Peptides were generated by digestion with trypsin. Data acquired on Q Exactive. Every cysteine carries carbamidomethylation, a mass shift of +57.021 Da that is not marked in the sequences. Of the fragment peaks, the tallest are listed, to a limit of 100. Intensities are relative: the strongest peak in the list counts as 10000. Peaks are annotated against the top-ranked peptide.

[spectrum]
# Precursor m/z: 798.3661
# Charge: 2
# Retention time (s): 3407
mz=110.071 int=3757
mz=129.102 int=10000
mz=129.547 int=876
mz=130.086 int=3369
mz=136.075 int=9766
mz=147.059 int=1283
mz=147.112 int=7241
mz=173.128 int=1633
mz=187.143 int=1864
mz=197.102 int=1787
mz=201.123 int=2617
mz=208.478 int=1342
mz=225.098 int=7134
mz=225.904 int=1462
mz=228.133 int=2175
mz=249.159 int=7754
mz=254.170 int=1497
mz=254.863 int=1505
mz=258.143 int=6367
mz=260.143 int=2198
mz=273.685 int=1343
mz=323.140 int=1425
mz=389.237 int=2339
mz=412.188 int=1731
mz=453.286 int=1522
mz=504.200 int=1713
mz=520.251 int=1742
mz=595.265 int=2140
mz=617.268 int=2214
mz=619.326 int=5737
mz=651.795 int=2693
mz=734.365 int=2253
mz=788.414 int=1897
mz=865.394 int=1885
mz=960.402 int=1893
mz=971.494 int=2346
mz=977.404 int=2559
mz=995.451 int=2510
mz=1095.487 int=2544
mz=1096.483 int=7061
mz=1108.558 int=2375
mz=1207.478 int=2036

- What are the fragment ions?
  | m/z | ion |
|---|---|
| 110.071 | imm. H |
| 129.102 | y1-H2O |
| 130.086 | y1-NH3 |
| 136.075 | imm. Y |
| 147.112 | y1 |
| 173.128 | internal-LS-CO |
| 197.102 | internal-SH-CO |
| 201.123 | internal-LS |
| 225.098 | internal-SH |
| 249.159 | a2 |
| 258.143 | y2-H2O |
| 389.237 | y3 |
| 619.326 | y5 |
| 651.795 | b11-H2O(2+) |
| 734.365 | y6 |
| 865.394 | y7 |
| 977.404 | b8 |
| 1095.487 | y9 |
| 1207.478 | b10 |

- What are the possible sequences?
  YLSHTEMDTELEK 0.99

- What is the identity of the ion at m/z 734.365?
  mz=734.365; ion=y6; description=the last 6 residues (DTELEK), charge 1+

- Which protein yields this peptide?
  CPD (MEDL_19224, A0A8S3RAL8), residues 678 to 690.